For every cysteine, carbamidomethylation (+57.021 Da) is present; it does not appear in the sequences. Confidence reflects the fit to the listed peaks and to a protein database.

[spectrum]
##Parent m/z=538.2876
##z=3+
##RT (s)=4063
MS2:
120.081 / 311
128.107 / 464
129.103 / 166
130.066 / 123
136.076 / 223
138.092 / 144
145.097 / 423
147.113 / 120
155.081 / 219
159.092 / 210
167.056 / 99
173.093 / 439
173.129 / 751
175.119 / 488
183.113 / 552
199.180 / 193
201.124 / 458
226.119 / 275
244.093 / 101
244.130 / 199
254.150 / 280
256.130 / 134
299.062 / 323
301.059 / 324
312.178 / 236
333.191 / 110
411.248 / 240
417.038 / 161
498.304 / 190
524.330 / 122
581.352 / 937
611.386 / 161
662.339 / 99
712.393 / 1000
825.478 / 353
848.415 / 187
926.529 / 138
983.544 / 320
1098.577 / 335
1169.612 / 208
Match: VTATAADGTIMGLVHR
Probability correct: 99%
PTMs: none | Chemical formula: C68H117N21O22S | Theoretical neutral mass: 1611.8403 Da | Precursor mass error: +0.4 ppm | Share of listed intensity explained: 68% | Protein match: Anthranilate synthase, component II (Pden_2136, A1B3Y4) | Location: 144-159 | Taxon: Paracoccus denitrificans | Observed mass: 1611.841 Da
Labelled peaks: 145.10: TA-28 internal, 155.08: TA-18 internal, 173.09: TA internal, 173.13: a2, 175.12: y1, 183.11: b2-18, 201.12: b2, 226.12: ATA-18 internal, 244.09: ADG internal, 244.13: ATA internal, 254.15: b3-18, 312.18: y2, 411.25: y3, 524.33: y4, 581.35: y5, 712.39: y6, 825.48: y7, 926.53: y8, 983.54: y9, 1098.58: y10, 1169.61: y11

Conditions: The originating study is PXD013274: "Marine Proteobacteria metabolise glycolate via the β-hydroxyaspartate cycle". Derived from Paracoccus denitrificans PD1222. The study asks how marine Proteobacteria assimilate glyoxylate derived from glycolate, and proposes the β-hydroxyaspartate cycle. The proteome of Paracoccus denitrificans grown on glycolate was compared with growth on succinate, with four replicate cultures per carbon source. Sample conditions: strain: PD1222; material: cells; time: mid-exponential phase; extract: SDS lysate, tryptic peptides (SP3). The digest was prepared with trypsin. Analysis was carried out on Q Exactive.